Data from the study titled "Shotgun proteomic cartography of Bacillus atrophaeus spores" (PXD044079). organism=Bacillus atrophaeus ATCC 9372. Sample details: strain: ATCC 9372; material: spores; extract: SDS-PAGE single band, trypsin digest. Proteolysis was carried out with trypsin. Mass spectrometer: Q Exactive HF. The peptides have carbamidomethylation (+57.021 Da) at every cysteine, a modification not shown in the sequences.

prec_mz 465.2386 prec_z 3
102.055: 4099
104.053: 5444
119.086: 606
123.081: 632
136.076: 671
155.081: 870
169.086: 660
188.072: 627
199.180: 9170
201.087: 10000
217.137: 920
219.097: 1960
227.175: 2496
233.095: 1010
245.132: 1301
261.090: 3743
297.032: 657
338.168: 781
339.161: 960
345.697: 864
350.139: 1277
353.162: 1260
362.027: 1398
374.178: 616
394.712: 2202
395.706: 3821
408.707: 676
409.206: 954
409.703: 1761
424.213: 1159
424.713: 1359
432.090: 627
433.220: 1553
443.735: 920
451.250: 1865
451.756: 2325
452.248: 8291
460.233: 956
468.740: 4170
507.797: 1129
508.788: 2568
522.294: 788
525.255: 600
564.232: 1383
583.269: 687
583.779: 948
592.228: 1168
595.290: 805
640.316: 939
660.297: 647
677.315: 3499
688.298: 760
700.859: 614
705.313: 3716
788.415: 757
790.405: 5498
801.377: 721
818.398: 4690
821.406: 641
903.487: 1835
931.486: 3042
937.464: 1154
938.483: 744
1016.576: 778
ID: LLNDPQLILMEA plus an aluminium ion in place of three protons (+23.958 Da), site not determined
Estimated confidence: 90%
Observed mass: 1392.694 Da
Explained peaks:
Imm-E 102.055
Imm-M 104.053
a2 199.180
y2-H2O 201.087
y2 219.097
b2 227.175
y3 350.139
a6 677.315
b6 705.313
a7 790.405
b7-NH3 801.377
b7 818.398
a8 903.487
b8 931.486